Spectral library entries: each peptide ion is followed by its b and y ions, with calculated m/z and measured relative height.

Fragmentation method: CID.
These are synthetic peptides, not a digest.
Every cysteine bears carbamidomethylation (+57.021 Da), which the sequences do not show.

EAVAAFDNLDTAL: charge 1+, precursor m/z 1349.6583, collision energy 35
589.298: 20 <b6> | 646.341: 10 <y6> | 704.325: 40 <b7> | 761.368: 30 <y7> | 818.368: 30 <b8> | 908.436: 50 <y8> | 931.452: 220 <b9> | 979.473: 50 <y9> |
1046.479: 200 <b10> | 1050.510: 80 <y10> | 1147.527: 360 <b11> | 1149.579: 40 <y11> | 1218.564: 999 <b12>

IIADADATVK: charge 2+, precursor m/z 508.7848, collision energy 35
227.175: 390 <b2> | 298.213: 50 <b3> | 413.239: 30 <b4> | 418.266: 20 <y4> | 452.243: 30 <y9^2+> | 484.277: 20 <b5> | 533.293: 40 <y5> | 599.304: 10 <b6> |
604.330: 60 <y6> | 719.357: 150 <y7> | 790.394: 999 <y8> | 903.478: 50 <y9>

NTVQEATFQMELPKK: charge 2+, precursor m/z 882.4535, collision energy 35
275.208: 40 <y2> | 315.166: 50 <b3> | 372.261: 340 <y3> | 443.225: 20 <b4> | 485.345: 240 <y4> | 510.781: 50 <y8^2+> | 561.305: 20 <y9^2+> | 572.267: 100 <b5> |
596.823: 70 <y10^2+> | 614.387: 200 <y5> | 643.305: 100 <b6> | 661.345: 120 <y11^2+> | 725.374: 340 <y12^2+> | 744.352: 170 <b7> | 745.428: 240 <y6> | 774.908: 240 <y13^2+> |
809.401: 220 <b14^2+> | 825.432: 350 <y14^2+> | 873.486: 999 <y7> | 891.421: 70 <b8> | 1019.479: 120 <b9> | 1020.555: 410 <y8> | 1121.602: 500 <y9> | 1150.520: 80 <b10> |
1192.639: 559 <y10> | 1279.562: 150 <b11> | 1321.682: 440 <y11> | 1392.646: 180 <b12> | 1449.741: 310 <y12> | 1489.699: 90 <b13> | 1548.809: 30 <y13> | 1617.794: 50 <b14>

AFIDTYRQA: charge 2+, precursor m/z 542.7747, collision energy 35
218.114: 80 <y2> | 219.113: 410 <b2> | 332.197: 210 <b3> | 374.215: 210 <y3> | 434.222: 390 <b7^2+> | 447.224: 170 <b4> | 498.251: 460 <b8^2+> | 507.256: 120 <y8^2+> |
537.278: 160 <y4> | 548.271: 40 <b5> | 638.326: 380 <y5> | 711.335: 110 <b6> | 753.353: 999 <y6> | 866.437: 759 <y7> | 867.436: 639 <b7> | 995.495: 10 <b8>

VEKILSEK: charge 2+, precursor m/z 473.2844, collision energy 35
147.113: 80 <y1> | 229.118: 310 <b2> | 276.155: 70 <y2> | 357.213: 80 <b3> | 359.229: 529 <y6^2+> | 363.187: 270 <y3> | 400.232: 120 <b7^2+> | 423.750: 260 <y7^2+> |
470.297: 20 <b4> | 476.271: 10 <y4> | 583.381: 140 <b5> | 589.356: 569 <y5> | 670.413: 30 <b6> | 717.451: 999 <y6> | 799.456: 170 <b7> | 846.493: 130 <y7>

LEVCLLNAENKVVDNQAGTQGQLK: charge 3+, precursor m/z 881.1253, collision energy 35
260.197: 40 <y2> | 342.202: 30 <b3> | 388.255: 40 <y3> | 445.277: 250 <y4> | 502.233: 30 <b4> | 522.775: 60 <y10^2+> | 573.336: 130 <y5> | 580.289: 20 <y11^2+> |
615.317: 70 <b5> | 629.823: 70 <y12^2+> | 642.834: 180 <b11^2+> | 674.383: 150 <y6> | 679.357: 100 <y13^2+> | 692.369: 270 <b12^2+> | 728.401: 180 <b6> | 731.405: 999 <y7> |
741.903: 260 <b13^2+> | 743.405: 40 <y14^2+> | 799.416: 170 <b14^2+> | 800.426: 70 <y15^2+> | 802.442: 879 <y8> | 842.444: 80 <b7> | 856.438: 240 <b15^2+> | 864.947: 80 <y16^2+> |
900.466: 60 <y17^2+> | 913.481: 190 <b8> | 920.467: 969 <b16^2+> | 930.500: 120 <y9> | 955.986: 959 <b17^2+> | 957.487: 330 <y18^2+> | 984.496: 110 <b18^2+> | 1014.029: 160 <y19^2+> |
1035.020: 90 <b19^2+> | 1042.524: 70 <b9> | 1044.543: 150 <y10> | 1070.572: 110 <y20^2+> | 1099.050: 360 <b20^2+> | 1127.560: 150 <b21^2+> | 1150.587: 200 <y21^2+> | 1156.567: 60 <b10> |
1159.570: 360 <y11> | 1191.589: 350 <b22^2+> | 1200.121: 160 <y22^2+> | 1248.132: 500 <b23^2+> | 1258.639: 170 <y12> | 1284.662: 40 <b11> | 1383.730: 110 <b12> | 1482.798: 120 <b13> |
1485.802: 20 <y14> | 1597.825: 30 <b14> | 1599.845: 10 <y15>

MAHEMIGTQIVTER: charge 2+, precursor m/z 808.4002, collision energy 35
304.162: 10 <y2> | 340.144: 90 <b3> | 385.670: 30 <b7^2+> | 405.209: 140 <y3> | 469.186: 160 <b4> | 500.223: 10 <b9^2+> | 504.278: 150 <y4> | 508.790: 20 <y9^2+> |
556.765: 90 <b10^2+> | 600.227: 250 <b5> | 606.299: 10 <b11^2+> | 617.362: 80 <y5> | 638.832: 10 <y11^2+> | 707.361: 999 <y12^2+> | 713.311: 470 <b6> | 721.344: 10 <b13^2+> |
742.880: 40 <y13^2+> | 745.420: 90 <y6> | 770.332: 100 <b7> | 846.468: 130 <y7> | 871.380: 60 <b8> | 903.489: 789 <y8> | 999.439: 80 <b9> | 1016.573: 340 <y9> |
1112.523: 80 <b10> | 1147.614: 310 <y10> | 1211.591: 170 <b11> | 1276.657: 180 <y11> | 1312.639: 20 <b12> | 1441.681: 30 <b13>

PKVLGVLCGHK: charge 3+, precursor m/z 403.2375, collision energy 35
147.113: 90 <y1> | 171.100: 20 <y3^2+> | 226.155: 180 <b2> | 248.168: 20 <b5^2+> | 251.116: 90 <y4^2+> | 284.172: 549 <y2> | 297.702: 120 <b6^2+> | 307.658: 400 <y5^2+> |
325.223: 100 <b3> | 341.193: 270 <y3> | 354.244: 80 <b7^2+> | 357.192: 80 <y6^2+> | 385.703: 370 <y7^2+> | 434.260: 70 <b8^2+> | 438.307: 70 <b4> | 442.245: 250 <y8^2+> |
491.779: 999 <y9^2+> | 495.329: 130 <b5> | 501.224: 609 <y4> | 531.300: 320 <b10^2+> | 555.826: 300 <y10^2+> | 594.397: 390 <b6> | 614.308: 400 <y5> | 707.481: 100 <b7> |
713.376: 20 <y6> | 770.398: 150 <y7> | 883.482: 10 <y8> | 982.550: 10 <y9>

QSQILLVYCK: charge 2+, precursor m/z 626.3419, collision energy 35
216.098: 20 <b2> | 307.143: 90 <y2> | 344.156: 70 <b3> | 454.767: 10 <y7^2+> | 457.241: 60 <b4> | 470.207: 999 <y3> | 518.797: 20 <y8^2+> | 562.313: 20 <y9^2+> |
569.275: 889 <y4> | 570.325: 260 <b5> | 682.359: 709 <y5> | 683.409: 350 <b6> | 782.477: 210 <b7> | 795.443: 569 <y6> | 908.527: 190 <y7> | 945.540: 50 <b8> |
1036.586: 120 <y8> | 1105.571: 50 <b9> | 1123.618: 20 <y9>

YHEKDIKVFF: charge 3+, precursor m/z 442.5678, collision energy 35
166.086: 310 <y1> | 270.663: 10 <y4^2+> | 279.637: 30 <b4^2+> | 301.130: 260 <b2> | 313.155: 80 <y2> | 327.205: 10 <y5^2+> | 337.151: 150 <b5^2+> | 384.718: 10 <y6^2+> |
393.693: 60 <b6^2+> | 412.223: 30 <y3> | 430.172: 60 <b3> | 457.740: 50 <b7^2+> | 507.274: 90 <b8^2+> | 513.287: 150 <y8^2+> | 540.318: 120 <y4> | 558.267: 90 <b4> |
580.809: 999 <b9^2+> | 581.816: 260 <y9^2+> | 653.402: 80 <y5> | 673.294: 30 <b5> | 768.429: 30 <y6> | 786.378: 20 <b6> | 914.473: 10 <b7>

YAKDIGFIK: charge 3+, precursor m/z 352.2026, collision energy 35
130.602: 54 <y2^2+> | 147.113: 109 <y1> | 204.136: 119 <y3^2+> | 232.647: 163 <y4^2+> | 235.108: 141 <b2> | 239.618: 54 <b4^2+> | 260.197: 271 <y2> | 289.189: 43 <y5^2+> |
296.160: 76 <b5^2+> | 324.671: 130 <b6^2+> | 346.703: 456 <y6^2+> | 398.205: 54 <b7^2+> | 407.265: 402 <y3> | 410.750: 543 <y7^2+> | 446.269: 999 <y8^2+> | 454.747: 33 <b8^2+> |
464.287: 879 <y4> | 478.230: 185 <b4> | 577.371: 33 <y5> | 591.314: 98 <b5> | 648.335: 65 <b6> | 692.398: 65 <y6> | 795.404: 22 <b7>

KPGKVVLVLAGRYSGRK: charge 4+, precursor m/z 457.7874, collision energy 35
170.785: 10 <b5^3+> | 226.155: 20 <b2> | 283.176: 20 <b3> | 305.208: 30 <b6^2+> | 312.220: 10 <b9^3+> | 336.530: 60 <y9^3+> | 354.906: 10 <b11^3+> | 361.750: 70 <b7^2+> |
369.552: 30 <y10^3+> | 383.720: 40 <y6^2+> | 406.940: 30 <b12^3+> | 411.271: 130 <b4> | 412.230: 170 <y7^2+> | 440.270: 130 <y12^3+> | 447.267: 10 <y4> | 447.749: 230 <y8^2+> |
467.826: 20 <b9^2+> | 473.293: 20 <y13^3+> | 490.305: 30 <b14^3+> | 503.345: 30 <b10^2+> | 504.291: 789 <y9^2+> | 509.312: 10 <b15^3+> | 510.340: 40 <b5> | 515.991: 20 <y14^3+> |
531.855: 10 <b11^2+> | 534.998: 30 <y15^3+> | 553.825: 300 <y10^2+> | 561.346: 80 <b16^3+> | 567.349: 999 <y16^3+> | 609.408: 60 <b6> | 610.331: 310 <y5> | 659.901: 40 <y12^2+> |
709.436: 40 <y13^2+> | 722.492: 40 <b7> | 821.561: 10 <b8>